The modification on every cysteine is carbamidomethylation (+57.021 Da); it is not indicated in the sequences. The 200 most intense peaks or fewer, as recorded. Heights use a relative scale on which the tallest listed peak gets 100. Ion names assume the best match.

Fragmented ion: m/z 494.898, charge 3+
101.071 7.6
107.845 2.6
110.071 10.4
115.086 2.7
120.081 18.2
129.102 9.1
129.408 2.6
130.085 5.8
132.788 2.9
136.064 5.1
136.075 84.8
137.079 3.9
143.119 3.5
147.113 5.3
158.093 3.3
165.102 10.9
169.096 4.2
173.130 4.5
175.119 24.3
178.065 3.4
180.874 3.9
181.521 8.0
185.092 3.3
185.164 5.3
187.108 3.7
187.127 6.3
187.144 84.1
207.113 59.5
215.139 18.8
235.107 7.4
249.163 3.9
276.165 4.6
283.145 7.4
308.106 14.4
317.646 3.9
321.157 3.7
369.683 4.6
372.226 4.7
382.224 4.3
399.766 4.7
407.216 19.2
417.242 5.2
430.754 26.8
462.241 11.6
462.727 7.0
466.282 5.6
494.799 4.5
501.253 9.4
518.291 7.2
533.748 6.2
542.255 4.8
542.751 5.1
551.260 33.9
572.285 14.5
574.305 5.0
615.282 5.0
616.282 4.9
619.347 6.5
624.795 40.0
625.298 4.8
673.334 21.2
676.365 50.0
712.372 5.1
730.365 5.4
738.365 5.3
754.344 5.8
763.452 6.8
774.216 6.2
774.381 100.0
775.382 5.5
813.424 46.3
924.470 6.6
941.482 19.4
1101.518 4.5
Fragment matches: 175.12 (y1) | 417.24 (y3) | 518.29 (y4) | 619.35 (y5) | 676.37 (y6) | 813.42 (y7) | 407.22 (y7^2) | 941.48 (y8) | 1101.52 (y9) | 551.26 (y9^2) | 624.80 (y10^2) | 235.11 (b2) | 158.09 (y1-NH3) | 924.47 (y8-NH3) | 462.24 (y8-H2O^2) | 462.73 (y8-NH3^2) | 542.26 (y9-H2O^2) | 542.75 (y9-NH3^2) | 207.11 (a2) | 187.14 (internal TL-CO) | 215.14 (internal TL) | 308.11 (internal FC) | 101.07 (Imm-Q) | 110.07 (Imm-H) | 120.08 (Imm-F) | 136.08 (Imm-Y) | 137.08 (Imm-Y+i) | 625.30 (y10^2+i)
Plausible peptides:
#1 AYFCQHGTTLER, probability 99%
Monoisotopic mass: 1481.6721 Da; Matched intensity: 62%; Bond coverage: 9 of 11; From protein: Histidine--tRNA ligase, cytoplasmic (TGME49_280600, A0A125YMK6); Position in protein: 1224-1235; Neutral mass: 1481.672 Da

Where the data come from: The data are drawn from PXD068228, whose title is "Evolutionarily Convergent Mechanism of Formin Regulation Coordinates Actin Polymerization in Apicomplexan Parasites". The specimen is from Toxoplasma gondii ME49. Enzyme: trypsin. Recorded on Orbitrap Eclipse.